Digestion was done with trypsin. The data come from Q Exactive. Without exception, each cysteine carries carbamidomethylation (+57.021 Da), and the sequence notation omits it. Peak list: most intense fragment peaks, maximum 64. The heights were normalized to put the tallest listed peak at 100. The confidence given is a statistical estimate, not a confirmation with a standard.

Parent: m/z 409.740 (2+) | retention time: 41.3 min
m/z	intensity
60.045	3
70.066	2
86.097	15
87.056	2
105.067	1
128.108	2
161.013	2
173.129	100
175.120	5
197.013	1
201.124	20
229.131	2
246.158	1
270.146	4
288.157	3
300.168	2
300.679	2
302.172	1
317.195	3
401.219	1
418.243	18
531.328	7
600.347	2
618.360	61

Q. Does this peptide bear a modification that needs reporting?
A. No modifications to list.

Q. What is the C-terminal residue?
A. Arginine [R].

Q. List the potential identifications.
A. SISITAAR
Estimated confidence: 0.99
Next best: none close

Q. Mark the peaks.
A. 173.13 is a2; 618.36 is y6; 201.12 is b2; 418.24 is y4; 86.10 is imm L/I; 531.33 is y5; 175.12 is y1; 270.15 is b3-H2O; 60.05 is a1; 288.16 is b3; 317.20 is y3; 600.35 is y6-H2O; 300.68 is y6-H2O++; 229.13 is y2-NH3; 300.17 is y3-NH3; 246.16 is y2; 302.17 is SIT internal; 401.22 is y4-NH3

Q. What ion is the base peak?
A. For m/z 173.129, the assignment is a2: the first 2 residues (SI), charge 1+, minus CO.

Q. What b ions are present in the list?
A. b2 and b3.